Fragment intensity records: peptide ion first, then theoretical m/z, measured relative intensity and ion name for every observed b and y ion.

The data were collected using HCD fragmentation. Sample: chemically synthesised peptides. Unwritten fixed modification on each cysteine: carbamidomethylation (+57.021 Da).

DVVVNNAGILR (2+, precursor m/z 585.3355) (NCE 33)
955.568(31) "y(9)"
856.500(96) "y(8)"
757.432(100) "y(7)"
643.389(24) "y(6)"
529.346(16) "y(5)"
478.288(1) "y(9)^2"
458.309(22) "y(4)"
428.754(1) "y(8)^2"
413.239(4) "b(4)"
401.287(2) "y(3)"
379.219(1) "y(7)^2"
314.171(39) "b(3)"
288.203(9) "y(2)"
215.103(74) "b(2)"
175.119(16) "y(1)"

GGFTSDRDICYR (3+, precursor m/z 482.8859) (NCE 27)
695.314(1) "y(11)^2"
666.804(21) "y(10)^2"
611.297(2) "y(4)"
593.269(100) "y(9)^2"
542.746(50) "y(8)^2"
499.230(7) "y(7)^2"
498.213(4) "y(3)"
441.716(5) "y(6)^2"
363.166(2) "b(4)"
338.182(1) "y(2)"
262.119(4) "b(3)"
175.119(2) "y(1)"
115.050(3) "b(2)"

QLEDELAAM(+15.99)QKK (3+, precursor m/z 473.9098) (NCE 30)
1049.530(4) "y(9)"
934.503(4) "y(8)"
805.460(16) "y(7)"
728.346(4) "b(6)"
692.376(100) "y(6)"
646.332(6) "y(11)^2"
637.308(4) "b(11)^2"
621.339(85) "y(5)"
615.262(11) "b(5)"
589.790(51) "y(10)^2"
550.302(26) "y(4)"
525.268(43) "y(9)^2"
486.219(2) "b(4)"
467.755(19) "y(8)^2"
403.234(28) "y(7)^2"
346.692(43) "y(6)^2"
311.173(21) "y(5)^2"
275.655(4) "y(4)^2"
275.208(12) "y(2)"
242.150(6) "b(2)"
147.113(21) "y(1)"

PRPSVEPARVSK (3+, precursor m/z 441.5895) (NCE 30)
972.547(1) "y(9)"
786.447(9) "y(7)"
666.357(32) "b(6)"
657.404(100) "y(6)"
613.354(2) "y(11)^2"
588.828(11) "b(11)^2"
560.352(11) "y(5)"
545.312(2) "b(10)^2"
537.314(59) "b(5)"
535.304(5) "y(10)^2"
495.778(6) "b(9)^2"
489.314(3) "y(4)"
438.246(31) "b(4)"
393.727(2) "y(7)^2"
333.682(20) "b(6)^2"
329.206(50) "y(6)^2"
269.161(6) "b(5)^2"
254.161(16) "b(2)"
234.145(2) "y(2)"
219.627(5) "b(4)^2"
147.113(6) "y(1)"

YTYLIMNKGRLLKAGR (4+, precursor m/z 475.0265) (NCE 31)
816.990(3) "y(14)^2"
735.458(58) "y(13)^2"
678.916(100) "y(12)^2"
657.441(2) "y(6)"
622.374(86) "y(11)^2"
578.678(33) "y(15)^3"
556.854(37) "y(10)^2"
544.996(53) "y(14)^3"
544.357(1) "y(5)"
499.833(10) "y(9)^2"
490.641(34) "y(13)^3"
452.947(25) "y(12)^3"
435.785(12) "y(8)^2"
431.272(5) "y(4)"
428.182(2) "b(3)"
415.252(9) "y(11)^3"
371.572(2) "y(10)^3"
303.178(4) "y(3)"
265.118(37) "b(2)"
175.119(3) "y(1)"

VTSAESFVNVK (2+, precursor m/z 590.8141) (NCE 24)
980.505(100) "y(9)"
822.436(40) "y(7)"
693.393(40) "y(6)"
201.123(60) "b(2)"

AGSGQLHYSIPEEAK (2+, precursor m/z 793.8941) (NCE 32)
1440.675(2) "b(14)"
1369.638(7) "b(13)"
1240.596(9) "b(12)"
1186.610(9) "y(10)"
1073.526(29) "y(9)"
1014.500(43) "b(10)"
936.467(28) "y(8)"
901.416(25) "b(9)"
814.384(25) "b(8)"
773.404(20) "y(7)"
758.376(2) "y(14)^2"
729.865(5) "y(13)^2"
686.372(11) "y(6)"
651.321(26) "b(7)"
593.809(2) "y(10)^2"
573.288(100) "y(5)"
556.280(2) "b(11)^2"
537.267(9) "y(9)^2"
514.262(7) "b(6)"
476.235(7) "y(4)"
401.178(8) "b(5)"
347.193(15) "y(3)"
273.119(6) "b(4)"
218.150(37) "y(2)"
147.113(18) "y(1)"

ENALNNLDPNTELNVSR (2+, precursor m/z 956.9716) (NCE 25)
1651.792(1) "b(15)"
1598.813(2) "y(14)"
1485.729(19) "y(13)"
1371.686(14) "y(12)"
1257.643(14) "y(11)"
1144.559(52) "y(10)"
1029.532(100) "y(9)"
932.480(3) "y(8)"
884.411(15) "b(8)"
835.429(4) "y(15)^2"
818.437(4) "y(7)"
799.910(4) "y(14)^2"
769.384(11) "b(7)"
743.368(2) "y(13)^2"
717.389(6) "y(6)"
656.300(6) "b(6)"
588.346(10) "y(5)"
542.257(5) "b(5)"
475.262(11) "y(4)"
428.214(8) "b(4)"
361.219(5) "y(3)"
315.130(22) "b(3)"
262.151(15) "y(2)"
244.093(4) "b(2)"
175.119(3) "y(1)"

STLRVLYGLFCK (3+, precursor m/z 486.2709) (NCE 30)
999.533(2) "y(8)"
900.465(4) "y(7)"
890.509(25) "b(8)"
833.488(9) "b(7)"
787.381(56) "y(6)"
685.387(20) "y(11)^2"
670.425(84) "b(6)"
634.863(100) "y(10)^2"
624.317(100) "y(5)"
578.321(11) "y(9)^2"
567.296(20) "y(4)"
557.341(56) "b(5)"
458.272(25) "b(4)"
454.212(71) "y(3)"
394.194(8) "y(6)^2"
335.716(5) "b(6)^2"
307.143(57) "y(2)"
284.152(4) "y(4)^2"
279.174(6) "b(5)^2"
229.640(8) "b(4)^2"
227.610(1) "y(3)^2"
189.087(17) "b(2)"
147.113(10) "y(1)"

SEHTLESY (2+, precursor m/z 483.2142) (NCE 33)
697.315(18) "b(6)"
568.273(17) "b(5)"
455.188(34) "b(4)"
354.141(23) "b(3)"
269.113(41) "y(2)"
217.082(3) "b(2)"
182.081(100) "y(1)"

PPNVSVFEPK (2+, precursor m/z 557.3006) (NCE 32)
1016.541(22) "y(9)"
919.488(15) "y(8)"
870.436(38) "b(8)"
805.445(10) "y(7)"
741.393(11) "b(7)"
706.377(19) "y(6)"
619.345(4) "y(5)"
594.325(14) "b(6)"
520.277(7) "y(4)"
508.774(34) "y(9)^2"
495.256(8) "b(5)"
408.224(15) "b(4)"
373.208(3) "y(3)"
309.156(8) "b(3)"
244.166(100) "y(2)"
195.113(3) "b(2)"
147.113(11) "y(1)"